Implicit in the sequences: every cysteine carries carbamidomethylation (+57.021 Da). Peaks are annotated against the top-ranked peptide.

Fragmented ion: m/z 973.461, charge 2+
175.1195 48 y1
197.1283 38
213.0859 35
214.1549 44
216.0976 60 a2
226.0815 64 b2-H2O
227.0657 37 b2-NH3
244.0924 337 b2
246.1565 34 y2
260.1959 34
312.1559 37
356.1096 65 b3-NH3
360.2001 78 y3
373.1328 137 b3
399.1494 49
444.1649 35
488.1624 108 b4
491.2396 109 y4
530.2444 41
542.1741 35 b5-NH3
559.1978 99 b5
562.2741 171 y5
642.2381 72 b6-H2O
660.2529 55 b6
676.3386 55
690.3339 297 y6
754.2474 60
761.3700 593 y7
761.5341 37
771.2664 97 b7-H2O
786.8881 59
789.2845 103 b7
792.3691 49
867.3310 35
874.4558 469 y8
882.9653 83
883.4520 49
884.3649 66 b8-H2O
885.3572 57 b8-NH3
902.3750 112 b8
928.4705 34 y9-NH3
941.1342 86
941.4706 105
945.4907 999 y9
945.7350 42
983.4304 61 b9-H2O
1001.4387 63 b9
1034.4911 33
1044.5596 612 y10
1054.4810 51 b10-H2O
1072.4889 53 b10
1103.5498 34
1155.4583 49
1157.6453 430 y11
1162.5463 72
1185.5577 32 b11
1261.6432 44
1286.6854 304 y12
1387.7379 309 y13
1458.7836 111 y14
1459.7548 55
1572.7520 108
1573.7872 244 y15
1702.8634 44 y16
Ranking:
#1 NEEDATELVALAQAMNAR | 99%
Mods: none | Chemical formula: C79H132N24O31S | Bond coverage: 16 of 17 | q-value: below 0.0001 | Species: Cricetulus griseus

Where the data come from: Sample origin: Cricetulus griseus. Experimental condition: strain: CHO-K1 (monoclonal antibody producing); material: cells; medium: SFM-II; treatment: 37 °C (no shift). The peptides come from proteins digested with trypsin. Mass spectrometer: Orbitrap Eclipse. Fragmentation method: HCD.